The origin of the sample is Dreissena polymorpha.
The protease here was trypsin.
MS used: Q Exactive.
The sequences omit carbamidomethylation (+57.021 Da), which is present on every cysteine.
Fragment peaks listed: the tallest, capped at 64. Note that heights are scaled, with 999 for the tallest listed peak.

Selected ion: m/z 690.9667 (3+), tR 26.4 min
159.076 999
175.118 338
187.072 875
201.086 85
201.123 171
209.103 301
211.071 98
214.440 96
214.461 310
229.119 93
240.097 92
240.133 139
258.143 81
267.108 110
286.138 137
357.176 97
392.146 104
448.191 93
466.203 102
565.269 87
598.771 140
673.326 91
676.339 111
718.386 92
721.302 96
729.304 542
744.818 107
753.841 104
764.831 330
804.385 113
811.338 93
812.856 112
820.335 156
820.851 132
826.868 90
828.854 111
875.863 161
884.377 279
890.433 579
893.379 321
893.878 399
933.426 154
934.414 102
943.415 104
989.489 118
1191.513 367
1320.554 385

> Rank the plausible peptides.
1) DAVEQAHEEEEEREKQD, almost certain

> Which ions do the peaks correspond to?
159.076 a(2), 187.072 b(2), 201.123 int(VE-CO), 209.103 int(AH), 229.119 int(VE), 258.143 a(3), 267.108 int(HE), 286.138 b(3), 357.176 int(VEQ), 466.203 int(EQAH), 729.304 y(11)++, 764.831 y(12)++, 804.385 y(6), 820.335 y(13)-NH3++, 828.854 y(13)++, 884.377 y(14)-H2O++, 893.379 y(14)++, 893.878 y(14)++ 13C, 933.426 y(7), 1191.513 y(9), 1320.554 y(10)